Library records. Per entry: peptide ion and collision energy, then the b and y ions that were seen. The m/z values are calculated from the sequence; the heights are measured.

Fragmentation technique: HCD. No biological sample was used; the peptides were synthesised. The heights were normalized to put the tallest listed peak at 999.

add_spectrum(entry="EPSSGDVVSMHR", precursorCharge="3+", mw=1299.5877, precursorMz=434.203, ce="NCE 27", ms2=[(156.593,10,"y2^2+"),(175.119,118,"y1"),(222.113,12,"y3^2+"),(227.103,7,"b2"),(265.629,75,"y4^2+"),(312.178,130,"y2"),(314.135,6,"b3"),(315.163,99,"y5^2+"),(364.697,101,"y6^2+"),(401.167,15,"b4"),(422.211,59,"y7^2+"),(443.218,158,"y3"),(450.721,278,"y8^2+"),(494.237,206,"y9^2+"),(530.250,999,"y4"),(537.753,229,"y10^2+"),(573.215,16,"b6"),(586.280,6,"y11^2+"),(629.319,543,"y5"),(672.284,29,"b7"),(728.387,118,"y6"),(843.414,39,"y7"),(900.436,86,"y8"),(987.468,9,"y9"),(1074.500,3,"y10")])

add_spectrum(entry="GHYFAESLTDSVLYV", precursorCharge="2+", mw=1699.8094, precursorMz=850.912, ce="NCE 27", ms2=[(118.086,20,"y1"),(195.088,63,"b2"),(281.150,999,"y2"),(358.151,98,"b3"),(394.234,121,"y3"),(453.211,28,"b8^2+"),(503.735,81,"b9^2+"),(505.219,49,"b4"),(561.249,63,"b10^2+"),(576.257,85,"b5"),(604.765,282,"b11^2+"),(654.299,140,"b12^2+"),(705.299,203,"b6"),(710.841,140,"b13^2+"),(792.331,79,"b7"),(905.415,145,"b8"),(1006.463,106,"b9"),(1121.490,130,"b10"),(1208.522,230,"b11"),(1307.590,387,"b12"),(1420.674,541,"b13")])

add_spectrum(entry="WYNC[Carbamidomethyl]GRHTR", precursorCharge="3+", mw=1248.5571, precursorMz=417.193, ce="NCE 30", ms2=[(175.119,267,"y1"),(276.167,79,"y2"),(313.678,38,"y5^2+"),(393.693,89,"y6^2+"),(413.226,98,"y3"),(450.714,371,"y7^2+"),(532.246,999,"y8^2+")])

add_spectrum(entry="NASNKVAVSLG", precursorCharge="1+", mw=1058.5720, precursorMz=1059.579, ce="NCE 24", ms2=[(515.257,133,"b5"),(614.326,388,"b6"),(685.363,356,"b7"),(784.431,999,"b8"),(871.463,289,"b9"),(984.547,475,"b10")])

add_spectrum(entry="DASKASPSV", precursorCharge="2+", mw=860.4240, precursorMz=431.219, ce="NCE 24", ms2=[(118.086,614,"y1"),(187.071,415,"b2"),(205.118,195,"y2"),(302.171,410,"y3"),(329.164,254,"b7^2+"),(372.680,152,"b8^2+"),(560.267,466,"b6"),(588.335,112,"y6"),(675.367,999,"y7"),(744.352,750,"b8")])

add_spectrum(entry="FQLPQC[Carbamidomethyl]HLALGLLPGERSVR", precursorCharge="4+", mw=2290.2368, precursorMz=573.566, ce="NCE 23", ms2=[(175.119,7,"y1"),(259.164,5,"y4^2+"),(276.134,472,"b2"),(389.218,165,"b3"),(399.575,5,"y11^3+"),(400.722,8,"y7^2+"),(456.213,12,"b7^2+"),(457.264,6,"y8^2+"),(486.271,11,"b4"),(512.755,18,"b8^2+"),(542.317,70,"y10^2+"),(548.274,35,"b9^2+"),(559.979,12,"y15^3+"),(598.859,49,"y11^2+"),(602.665,21,"y16^3+"),(604.816,19,"b10^2+"),(614.330,6,"b5"),(634.378,68,"y12^2+"),(635.016,999,"y17^3+"),(672.711,888,"y18^3+"),(690.920,20,"y13^2+"),(715.397,22,"y19^3+"),(746.411,6,"b13^2+"),(839.464,17,"y15^2+"),(903.494,7,"y16^2+"),(952.020,7,"y17^2+")])

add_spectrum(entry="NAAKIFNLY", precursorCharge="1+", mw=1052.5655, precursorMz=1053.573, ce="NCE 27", ms2=[(186.087,221,"b2"),(257.124,356,"b3"),(295.165,9,"y2"),(385.219,327,"b4"),(409.208,9,"y3"),(498.303,999,"b5"),(556.277,24,"y4"),(645.372,549,"b6"),(669.361,22,"y5"),(759.415,330,"b7"),(797.456,218,"y6"),(868.493,140,"y7"),(872.499,700,"b8"),(939.530,35,"y8")])

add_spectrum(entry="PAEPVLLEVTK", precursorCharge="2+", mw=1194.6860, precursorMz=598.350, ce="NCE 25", ms2=[(147.113,89,"y1"),(169.097,459,"b2"),(248.160,60,"y2"),(298.140,999,"b3"),(347.229,48,"y3"),(395.193,26,"b4"),(449.784,130,"y8^2+"),(476.271,100,"y4"),(494.261,40,"b5"),(514.305,67,"y9^2+"),(589.356,185,"y5"),(607.345,37,"b6"),(702.440,69,"y6"),(720.429,19,"b7"),(801.508,48,"y7"),(849.472,38,"b8"),(898.561,895,"y8"),(948.540,23,"b9"),(1027.603,231,"y9"),(1098.641,120,"y10")])

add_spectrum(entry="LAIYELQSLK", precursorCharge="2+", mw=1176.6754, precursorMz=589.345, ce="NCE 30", ms2=[(147.113,74,"y1"),(185.128,620,"b2"),(260.197,30,"y2"),(298.213,174,"b3"),(347.229,139,"y3"),(440.742,55,"y7^2+"),(461.276,13,"b4"),(475.287,90,"y4"),(497.284,87,"y8^2+"),(588.372,220,"y5"),(717.414,457,"y6"),(880.477,999,"y7"),(918.493,18,"b8"),(993.562,452,"y8"),(1064.599,183,"y9")])

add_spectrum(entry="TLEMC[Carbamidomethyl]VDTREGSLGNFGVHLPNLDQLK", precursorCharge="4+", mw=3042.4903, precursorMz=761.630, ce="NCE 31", ms2=[(147.113,228,"y1"),(215.139,999,"b2"),(260.197,126,"y2"),(344.182,379,"b3"),(388.255,118,"y3"),(475.222,43,"b4"),(503.282,65,"y4"),(539.306,185,"y9^2+"),(588.840,34,"y10^2+"),(616.366,37,"y5"),(617.351,46,"y11^2+"),(690.885,79,"y12^2+"),(732.390,224,"y20^3+"),(747.907,37,"y13^2+"),(770.733,162,"y21^3+"),(776.418,80,"y14^2+"),(803.756,106,"y22^3+"),(827.462,711,"y7"),(832.960,37,"y15^2+"),(857.099,245,"y23^3+"),(900.779,270,"y24^3+"),(940.546,214,"y8"),(943.793,562,"y25^3+"),(969.508,45,"y18^2+"),(981.488,50,"y26^3+"),(1077.605,121,"y9"),(1157.551,47,"b21^2+")])

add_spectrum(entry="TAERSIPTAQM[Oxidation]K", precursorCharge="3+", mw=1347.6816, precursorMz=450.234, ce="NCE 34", ms2=[(147.113,372,"y1"),(173.092,303,"b2"),(273.138,190,"b5^2+"),(294.148,272,"y2"),(329.680,62,"b6^2+"),(346.176,686,"y6^2+"),(422.207,67,"y3"),(493.244,394,"y4"),(545.268,999,"b5"),(588.806,142,"y10^2+"),(594.292,602,"y5"),(624.324,112,"y11^2+"),(658.352,886,"b6"),(691.344,665,"y6")])